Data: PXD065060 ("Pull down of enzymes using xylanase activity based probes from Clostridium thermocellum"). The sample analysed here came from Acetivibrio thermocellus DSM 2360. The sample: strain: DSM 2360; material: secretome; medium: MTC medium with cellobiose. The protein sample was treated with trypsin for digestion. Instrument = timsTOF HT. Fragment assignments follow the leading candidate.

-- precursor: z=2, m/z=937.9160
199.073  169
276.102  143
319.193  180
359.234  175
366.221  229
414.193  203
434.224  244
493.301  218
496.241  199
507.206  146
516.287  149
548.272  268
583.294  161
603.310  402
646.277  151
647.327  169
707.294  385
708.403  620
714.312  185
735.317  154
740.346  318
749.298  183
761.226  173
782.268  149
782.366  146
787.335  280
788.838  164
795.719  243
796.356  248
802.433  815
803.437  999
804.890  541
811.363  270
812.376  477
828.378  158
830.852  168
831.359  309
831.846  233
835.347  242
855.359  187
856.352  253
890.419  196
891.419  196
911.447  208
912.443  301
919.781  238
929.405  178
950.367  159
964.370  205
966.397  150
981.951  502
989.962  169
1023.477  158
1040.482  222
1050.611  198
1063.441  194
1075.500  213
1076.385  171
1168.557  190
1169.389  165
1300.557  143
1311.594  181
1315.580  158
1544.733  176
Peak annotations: {"319.193": "y3", "434.224": "y4", "548.272": "y5", "812.376": "y7", "911.447": "y8", "1040.482": "y9", "1168.557": "y11", "1315.580": "y12", "787.335": "y14++", "830.852": "y15++", "707.294": "b6", "835.347": "b8", "1063.441": "b10", "1023.477": "y9-NH3", "714.312": "y13-NH3++", "929.405": "parent-NH3++", "276.102": "internal M[+15.9949]GA", "831.359": "y15++ isotope"}
Possible peptides:
1) TISEEM[+15.9949]GAEVTYNDATK, 99%
Elemental formula: C77H123N19O33S | Calculated monoisotopic mass: 1873.8251 Da | Error: -4.1 ppm | Matched intensity: 27% | Bond coverage: 10 of 16 | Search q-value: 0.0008 | From protein: Copper amine oxidase-like domain-containing protein (Cthe_1912, A3DGQ2) | Species: Acetivibrio thermocellus | Observed mass: 1873.817 Da